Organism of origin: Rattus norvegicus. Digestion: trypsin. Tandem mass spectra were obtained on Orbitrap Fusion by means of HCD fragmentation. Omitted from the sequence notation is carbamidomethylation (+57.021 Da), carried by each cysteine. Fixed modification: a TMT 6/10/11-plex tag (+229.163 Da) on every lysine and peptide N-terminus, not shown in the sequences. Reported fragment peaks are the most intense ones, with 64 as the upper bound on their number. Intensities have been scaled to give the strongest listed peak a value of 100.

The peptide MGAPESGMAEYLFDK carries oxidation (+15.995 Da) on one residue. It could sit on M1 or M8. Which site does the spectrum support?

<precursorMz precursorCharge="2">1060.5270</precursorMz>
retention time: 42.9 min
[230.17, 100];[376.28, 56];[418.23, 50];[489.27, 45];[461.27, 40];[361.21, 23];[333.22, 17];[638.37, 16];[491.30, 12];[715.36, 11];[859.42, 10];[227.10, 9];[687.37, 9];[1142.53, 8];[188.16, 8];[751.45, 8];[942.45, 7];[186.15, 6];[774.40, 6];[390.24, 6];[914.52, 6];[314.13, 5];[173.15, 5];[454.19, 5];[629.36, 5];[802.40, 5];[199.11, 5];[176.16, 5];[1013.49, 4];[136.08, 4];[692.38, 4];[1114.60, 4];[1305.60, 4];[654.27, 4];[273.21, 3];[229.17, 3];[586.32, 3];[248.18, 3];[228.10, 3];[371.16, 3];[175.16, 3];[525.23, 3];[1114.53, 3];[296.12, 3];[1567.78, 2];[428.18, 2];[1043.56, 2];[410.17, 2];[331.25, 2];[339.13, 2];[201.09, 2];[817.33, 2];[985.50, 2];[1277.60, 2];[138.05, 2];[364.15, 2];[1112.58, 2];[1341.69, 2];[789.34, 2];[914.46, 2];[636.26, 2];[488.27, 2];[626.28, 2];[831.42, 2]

Supporting ion data: b1 at 361.21, b2 at 418.23 and b3 at 489.27. Fit: M8, not M1. M8 is the site: MGAPESGM(ox)AEYLFDK.

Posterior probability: 0.99
Peak annotations:
y1	376.28
y2	491.30
y3	638.37
y4	751.45
y5	914.52
y6	1043.56
y7	1114.60
b1	361.21
b2	418.23
b3	489.27
b4	586.32
b5	715.36
b6	802.40
b7	859.42
y10-64	1341.69
y12-64	1567.78
b8-64	942.45
b9-64	1013.49
b10-64	1142.53
b11-64	1305.60
a1	333.22
a2	390.24
a3	461.27
a5	687.37
a6	774.40
a7	831.42
internal PE-28	199.11
internal AE	201.09
internal PE	227.10
internal PES-18	296.12
internal PES	314.13
internal AEY	364.15
internal PESG	371.16
Imm-Y	136.08
tag ion	230.17